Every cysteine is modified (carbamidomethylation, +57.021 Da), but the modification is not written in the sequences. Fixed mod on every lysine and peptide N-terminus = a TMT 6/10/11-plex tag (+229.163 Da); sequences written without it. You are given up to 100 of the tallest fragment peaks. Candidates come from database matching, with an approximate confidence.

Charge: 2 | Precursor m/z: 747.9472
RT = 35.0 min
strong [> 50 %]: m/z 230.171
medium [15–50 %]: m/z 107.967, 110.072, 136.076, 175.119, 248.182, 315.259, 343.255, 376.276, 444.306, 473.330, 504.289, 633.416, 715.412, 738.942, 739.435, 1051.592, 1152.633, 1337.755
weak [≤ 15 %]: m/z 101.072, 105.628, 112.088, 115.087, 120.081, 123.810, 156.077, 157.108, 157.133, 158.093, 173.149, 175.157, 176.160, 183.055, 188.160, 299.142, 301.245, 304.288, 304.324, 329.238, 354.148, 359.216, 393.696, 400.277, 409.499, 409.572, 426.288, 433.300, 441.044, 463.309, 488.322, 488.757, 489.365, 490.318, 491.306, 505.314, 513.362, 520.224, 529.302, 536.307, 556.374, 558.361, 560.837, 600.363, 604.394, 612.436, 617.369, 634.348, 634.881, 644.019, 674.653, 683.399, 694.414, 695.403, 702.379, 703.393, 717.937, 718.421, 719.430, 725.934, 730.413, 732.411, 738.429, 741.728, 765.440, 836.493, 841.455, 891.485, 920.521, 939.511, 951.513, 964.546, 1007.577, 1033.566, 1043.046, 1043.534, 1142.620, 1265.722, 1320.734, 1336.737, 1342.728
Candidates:
- LTPLSHEIISR	0.98
Modified residues: only the fixed ones
Calculated mass: 1493.8769 Da
Backbone bonds with an ion: 7 of 10
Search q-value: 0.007
From protein: Eukaryotic translation initiation factor 2 subunit 3, Y-linked (Eif2s3y, C9WPN6)
Organism: Rattus norvegicus
Peak assignments: whole tag 230.171; b1+ 343.255; y9+ 1051.592; y1+ 175.119; b2+ 444.306; prec-NH3++ 739.435; y10+ 1152.633; b7++ 504.289; prec-H2O++ 738.942; imm H 110.072; a1+ 315.259; y4+ 488.322; b8++ 560.837; b7+ 1007.577; y7+ 841.455; a3+ 513.362; y1-H2O+ 157.108; y1-NH3+ 158.093; y9-H2O+ 1033.566; y5+ 617.369; imm R-NH3 112.088; b2-H2O+ 426.288

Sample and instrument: The biological source of the sample is Rattus norvegicus. Conditions of this sample: material: adenohypophysis; multiplexed conditions: negative control and GnRH (gonadorelin) treated. The protease here was trypsin. These are HCD spectra acquired on Q Exactive HF.